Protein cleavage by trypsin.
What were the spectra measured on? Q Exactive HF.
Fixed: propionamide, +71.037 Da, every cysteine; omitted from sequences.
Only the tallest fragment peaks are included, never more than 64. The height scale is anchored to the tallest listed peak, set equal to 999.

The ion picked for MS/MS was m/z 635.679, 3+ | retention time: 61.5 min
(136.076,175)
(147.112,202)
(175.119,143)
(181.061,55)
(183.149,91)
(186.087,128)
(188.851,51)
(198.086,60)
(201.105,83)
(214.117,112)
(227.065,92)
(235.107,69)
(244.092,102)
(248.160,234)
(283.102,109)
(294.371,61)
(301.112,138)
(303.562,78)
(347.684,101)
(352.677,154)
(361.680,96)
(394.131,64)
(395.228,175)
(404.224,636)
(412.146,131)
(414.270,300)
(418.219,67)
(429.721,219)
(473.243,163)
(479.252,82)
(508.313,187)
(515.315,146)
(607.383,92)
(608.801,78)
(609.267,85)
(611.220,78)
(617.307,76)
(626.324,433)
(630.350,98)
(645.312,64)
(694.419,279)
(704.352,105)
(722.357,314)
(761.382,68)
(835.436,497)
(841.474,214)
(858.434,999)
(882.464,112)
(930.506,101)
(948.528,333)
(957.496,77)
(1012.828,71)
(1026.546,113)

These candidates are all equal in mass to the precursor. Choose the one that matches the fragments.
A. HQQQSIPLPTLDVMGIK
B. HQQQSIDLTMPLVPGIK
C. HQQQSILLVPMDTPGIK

Chosen: C (HQQQSILLVPMDTPGIK).

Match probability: 0.99
Marked peaks:
y8: 858.434
b7: 835.436
b8: 948.528
b6: 722.357
y4: 414.270
y8^2: 429.721
y1: 147.112
b6-H2O^2: 352.677
y5: 515.315
b6-H2O: 704.352
b8-H2O: 930.506
y6: 630.350
b6^2: 361.680
b5: 609.267
y9^2: 479.252
y9: 957.496
y7: 761.382
b7^2: 418.219
Likely also present: QDGQFSVLFTK [z=2] - b2 244.092, y2 248.160, b3 301.112, y3 395.228, y4 508.313, y7 841.474